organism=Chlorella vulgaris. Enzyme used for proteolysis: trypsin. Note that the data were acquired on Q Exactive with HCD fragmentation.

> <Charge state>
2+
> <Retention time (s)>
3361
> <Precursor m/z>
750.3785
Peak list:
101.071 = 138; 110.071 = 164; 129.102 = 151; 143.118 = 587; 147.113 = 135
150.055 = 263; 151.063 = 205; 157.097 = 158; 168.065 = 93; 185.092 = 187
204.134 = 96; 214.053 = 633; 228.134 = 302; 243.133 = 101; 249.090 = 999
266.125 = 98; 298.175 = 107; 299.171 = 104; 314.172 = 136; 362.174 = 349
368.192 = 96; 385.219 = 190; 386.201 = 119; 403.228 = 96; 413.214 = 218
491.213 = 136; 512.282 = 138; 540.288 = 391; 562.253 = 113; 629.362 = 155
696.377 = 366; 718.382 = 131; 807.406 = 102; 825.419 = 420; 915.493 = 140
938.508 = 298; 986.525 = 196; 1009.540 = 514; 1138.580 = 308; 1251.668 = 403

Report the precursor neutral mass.
It comes to 1498.742 Da, via (m/z − 1.00728) × 2.

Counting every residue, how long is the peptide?
Length: 13 residues.

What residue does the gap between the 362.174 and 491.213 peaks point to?
Spacing 129.039 -> glutamate (E), residue mass 129.043.

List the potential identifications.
{"TM[Oxidation]LEAIEGVHQQK": "confident"}

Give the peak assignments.
y1	147.11
y3	403.23
y4	540.29
y6	696.38
y7	825.42
y7++	413.21
y8	938.51
y9	1009.54
y10	1138.58
y11	1251.67
b2	249.09
b3	362.17
b4	491.21
b5	562.25
y1-H2O	129.10
y3-H2O	385.22
y3-NH3	386.20
y7-H2O	807.41
b2-CH4SO	185.09
b3-CH4SO	298.18
p-CH4SO++	718.38
int. GV	157.10
int. LE	243.13
int. HQ	266.13
int. LEA	314.17
immonium Q	101.07
immonium H	110.07